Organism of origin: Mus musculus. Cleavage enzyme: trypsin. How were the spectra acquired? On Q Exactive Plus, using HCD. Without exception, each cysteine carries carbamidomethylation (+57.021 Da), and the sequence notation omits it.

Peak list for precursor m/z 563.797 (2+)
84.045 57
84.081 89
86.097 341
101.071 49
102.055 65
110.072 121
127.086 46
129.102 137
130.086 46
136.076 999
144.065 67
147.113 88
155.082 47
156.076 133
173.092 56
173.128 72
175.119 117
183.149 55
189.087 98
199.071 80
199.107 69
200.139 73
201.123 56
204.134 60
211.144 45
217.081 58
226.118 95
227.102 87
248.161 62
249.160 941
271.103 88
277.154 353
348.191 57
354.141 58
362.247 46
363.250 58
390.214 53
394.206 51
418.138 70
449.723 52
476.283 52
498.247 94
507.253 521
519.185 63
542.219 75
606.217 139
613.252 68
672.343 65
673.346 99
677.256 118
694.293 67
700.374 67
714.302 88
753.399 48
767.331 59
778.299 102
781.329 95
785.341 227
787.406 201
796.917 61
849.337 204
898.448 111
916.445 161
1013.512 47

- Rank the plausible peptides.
  LPESSHTSLR
ID confidence: almost certain, 99%

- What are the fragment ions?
  Imm-E-H2O at 84.045 | Imm-L/I at 86.097 | Imm-E at 102.055 | Imm-H at 110.072 | y1 at 175.119 | a2 at 183.149 | b2 at 211.144 | y7^2+ at 394.206 | y8-H2O^2+ at 449.723 | y4 at 476.283 | y9-H2O^2+ at 498.247 | y9^2+ at 507.253 | y6 at 700.374 | y7 at 787.406 | y8 at 916.445

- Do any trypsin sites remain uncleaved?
  There are none.

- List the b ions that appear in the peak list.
  b2.

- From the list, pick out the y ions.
  y1, y4, y6, y7, y8 and y9.

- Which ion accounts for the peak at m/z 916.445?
  The peak at m/z 916.445 is y8: the last 8 residues (ESSHTSLR), charge 1+.